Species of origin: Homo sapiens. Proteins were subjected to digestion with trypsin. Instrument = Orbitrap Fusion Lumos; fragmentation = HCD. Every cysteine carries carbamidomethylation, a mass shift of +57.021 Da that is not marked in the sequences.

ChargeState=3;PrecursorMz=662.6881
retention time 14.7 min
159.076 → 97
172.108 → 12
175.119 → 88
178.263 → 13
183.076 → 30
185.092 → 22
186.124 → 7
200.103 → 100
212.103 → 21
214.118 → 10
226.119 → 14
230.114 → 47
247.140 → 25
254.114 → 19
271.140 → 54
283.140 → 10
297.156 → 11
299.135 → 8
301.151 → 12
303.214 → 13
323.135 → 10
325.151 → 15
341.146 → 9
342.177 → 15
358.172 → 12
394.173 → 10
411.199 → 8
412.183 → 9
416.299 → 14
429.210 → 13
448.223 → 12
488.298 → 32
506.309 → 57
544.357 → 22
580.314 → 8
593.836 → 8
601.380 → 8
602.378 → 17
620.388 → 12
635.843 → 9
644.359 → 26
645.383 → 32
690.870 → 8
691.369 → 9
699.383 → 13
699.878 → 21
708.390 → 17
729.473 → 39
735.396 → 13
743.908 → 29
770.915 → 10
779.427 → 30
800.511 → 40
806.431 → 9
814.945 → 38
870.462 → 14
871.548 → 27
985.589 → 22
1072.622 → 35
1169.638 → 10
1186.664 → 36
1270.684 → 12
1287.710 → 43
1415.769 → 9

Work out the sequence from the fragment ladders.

Neutral precursor mass: 1985.042 Da, from m/z 662.6881 at charge 3+.

Take water plus a proton (19.018) as the start and read the y series from the C-terminus:
y2 303.214: +284.196 = possibly K + R (order not shown)
y3 416.299: +113.085 = L/I
y4 544.357: +128.058 = Q
y6 729.473: +185.116 = possibly G + K (order not shown)
y7 800.511: +71.038 = A
y8 871.548: +71.037 = A
y9 985.589: +114.041 = N
y10 1072.622: +87.033 = S
y11 1186.664: +114.042 = N
y12 1287.710: +101.046 = T
y13 1415.769: +128.059 = Q
From the final y ion to the whole peptide (MH+): 570.28 = an unresolved gap

Reading from the N-terminal end, the b series starts at a proton (1.007):
b2 159.076: +158.069 = possibly A + S, or G + T (order not shown)
b3 230.114: +71.038 = A
b4 358.172: +128.058 = Q
b5 429.210: +71.038 = A

From b 429.210, y 1415.769 and the neutral mass: 142.08 = possibly A + A

These steps get as far as {158.069}AQA{142.08}QTNSNAA{185.116}QL{284.196}, leaving the gaps open. L is written for L/I.

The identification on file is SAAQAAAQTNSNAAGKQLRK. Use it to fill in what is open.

SA weighs 158.069, for the gap of 158.069.
AA weighs 142.074, for the gap of 142.08.
GK weighs 185.116, for the gap of 185.116.
RK weighs 284.196, for the gap of 284.196.
Whole peptide: calculated 1985.040 Da, measured 1985.042.

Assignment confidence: secure
Annotation: 303.214 [y(2)], 416.299 [y(3)], 544.357 [y(4)], 729.473 [y(6)], 800.511 [y(7)], 871.548 [y(8)], 985.589 [y(9)], 1072.622 [y(10)], 1186.664 [y(11)], 593.836 [y(11)²⁺], 1287.710 [y(12)], 644.359 [y(12)²⁺], 1415.769 [y(13)], 708.390 [y(13)²⁺], 743.908 [y(14)²⁺], 779.427 [y(15)²⁺], 814.945 [y(16)²⁺], 159.076 [b(2)], 230.114 [b(3)], 358.172 [b(4)], 429.210 [b(5)], 1169.638 [y(11)-NH3], 1270.684 [y(12)-NH3], 635.843 [y(12)-NH3²⁺], 699.383 [y(13)-H2O²⁺], 699.878 [y(13)-NH3²⁺], 735.396 [y(14)-NH3²⁺], 770.915 [y(15)-NH3²⁺], 806.431 [y(16)-NH3²⁺], 870.462 [y(17)-NH3²⁺], 212.103 [b(3)-H2O], 341.146 [b(4)-NH3], 411.199 [b(5)-H2O], 412.183 [b(5)-NH3], 172.108 [AQ-CO internal], 186.124 [GK internal], 200.103 [AQ internal], 214.118 [AAA internal], 271.140 [AAQ internal], 283.140 [AQT-H2O internal], 301.151 [AQT internal], 342.177 [AAQA internal]